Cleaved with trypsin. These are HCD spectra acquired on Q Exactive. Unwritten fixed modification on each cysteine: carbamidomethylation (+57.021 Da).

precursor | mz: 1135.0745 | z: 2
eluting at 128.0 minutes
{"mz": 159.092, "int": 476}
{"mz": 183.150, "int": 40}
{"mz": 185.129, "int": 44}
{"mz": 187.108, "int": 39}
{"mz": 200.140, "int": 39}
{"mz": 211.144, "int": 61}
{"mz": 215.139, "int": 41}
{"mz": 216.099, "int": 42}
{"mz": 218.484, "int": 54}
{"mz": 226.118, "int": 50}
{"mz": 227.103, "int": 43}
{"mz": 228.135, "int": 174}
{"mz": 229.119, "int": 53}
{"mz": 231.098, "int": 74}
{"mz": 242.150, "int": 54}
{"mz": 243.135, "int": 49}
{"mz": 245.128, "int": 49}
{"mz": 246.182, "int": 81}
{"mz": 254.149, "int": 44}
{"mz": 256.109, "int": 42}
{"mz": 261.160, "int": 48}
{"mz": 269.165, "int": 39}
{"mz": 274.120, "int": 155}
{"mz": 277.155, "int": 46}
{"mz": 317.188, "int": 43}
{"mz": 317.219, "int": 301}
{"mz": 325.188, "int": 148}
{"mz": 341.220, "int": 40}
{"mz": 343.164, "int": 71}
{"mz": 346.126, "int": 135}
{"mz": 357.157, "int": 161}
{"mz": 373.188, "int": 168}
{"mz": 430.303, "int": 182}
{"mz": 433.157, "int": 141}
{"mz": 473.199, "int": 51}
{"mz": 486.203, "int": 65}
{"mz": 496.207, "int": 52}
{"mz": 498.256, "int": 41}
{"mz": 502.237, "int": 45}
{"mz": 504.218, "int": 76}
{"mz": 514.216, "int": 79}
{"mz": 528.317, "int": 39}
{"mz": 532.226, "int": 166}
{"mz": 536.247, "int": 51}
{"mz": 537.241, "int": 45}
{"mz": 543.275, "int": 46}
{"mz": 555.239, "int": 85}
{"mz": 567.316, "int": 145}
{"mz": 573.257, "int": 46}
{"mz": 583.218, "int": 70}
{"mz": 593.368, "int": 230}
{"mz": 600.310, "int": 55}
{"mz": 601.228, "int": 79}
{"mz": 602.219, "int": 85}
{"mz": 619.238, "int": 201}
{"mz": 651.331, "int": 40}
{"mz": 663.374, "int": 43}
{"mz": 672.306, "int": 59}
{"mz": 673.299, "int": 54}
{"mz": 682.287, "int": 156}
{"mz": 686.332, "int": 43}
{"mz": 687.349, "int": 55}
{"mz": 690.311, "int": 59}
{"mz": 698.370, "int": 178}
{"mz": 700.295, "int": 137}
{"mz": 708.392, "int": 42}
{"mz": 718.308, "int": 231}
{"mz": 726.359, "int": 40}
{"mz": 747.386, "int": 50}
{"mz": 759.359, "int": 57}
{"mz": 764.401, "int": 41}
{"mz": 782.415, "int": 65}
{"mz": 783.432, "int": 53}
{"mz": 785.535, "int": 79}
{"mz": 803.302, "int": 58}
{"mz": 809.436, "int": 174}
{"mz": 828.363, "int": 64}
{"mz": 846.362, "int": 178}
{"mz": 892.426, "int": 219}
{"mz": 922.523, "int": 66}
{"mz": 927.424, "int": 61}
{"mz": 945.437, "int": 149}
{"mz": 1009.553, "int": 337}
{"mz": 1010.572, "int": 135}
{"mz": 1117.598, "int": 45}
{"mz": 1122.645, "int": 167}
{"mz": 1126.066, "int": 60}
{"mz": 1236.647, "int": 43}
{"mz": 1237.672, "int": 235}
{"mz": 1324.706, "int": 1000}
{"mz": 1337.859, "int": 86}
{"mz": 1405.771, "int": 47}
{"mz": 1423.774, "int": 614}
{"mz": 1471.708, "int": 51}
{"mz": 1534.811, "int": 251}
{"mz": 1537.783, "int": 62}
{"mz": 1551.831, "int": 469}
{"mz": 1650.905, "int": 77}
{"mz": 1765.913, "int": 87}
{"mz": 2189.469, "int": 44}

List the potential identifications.
WSTEDVQVSDISLTDYIAVK [good, 95%]

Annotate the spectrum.
159.092 [W immonium] | 185.129 [internal IA] | 187.108 [internal VS] | 200.140 [internal VQ-CO] | 215.139 [internal LT] | 228.135 [internal VQ] | 229.119 [internal DI] | 231.098 [internal TE] | 246.182 [y2] | 256.109 [b2-H2O] | 274.120 [b2] | 277.155 [internal YI] | 317.219 [y3] | 343.164 [internal DVQ] | 346.126 [internal TED] | 357.157 [b3-H2O] | 430.303 [y4] | 433.157 [internal STED] | 486.203 [b4-H2O] | 504.218 [b4] | 593.368 [y5] | 601.228 [b5-H2O] | 619.238 [b5] | 690.311 [a6] | 700.295 [b6-H2O] | 708.392 [y6] | 718.308 [b6] | 809.436 [y7] | 828.363 [b7-H2O] | 846.362 [b7] | 922.523 [y8] | 927.424 [b8-H2O] | 945.437 [b8] | 1009.553 [y9] | 1122.645 [y10] | 1126.066 [precursor-H2O++] | 1237.672 [y11] | 1324.706 [y12] | 1405.771 [y13-H2O] | 1423.774 [y13] | 1534.811 [y14-NH3] | 1551.831 [y14] | 1650.905 [y15] | 1765.913 [y16]

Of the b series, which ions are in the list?
b2, b4, b5, b6, b7 and b8.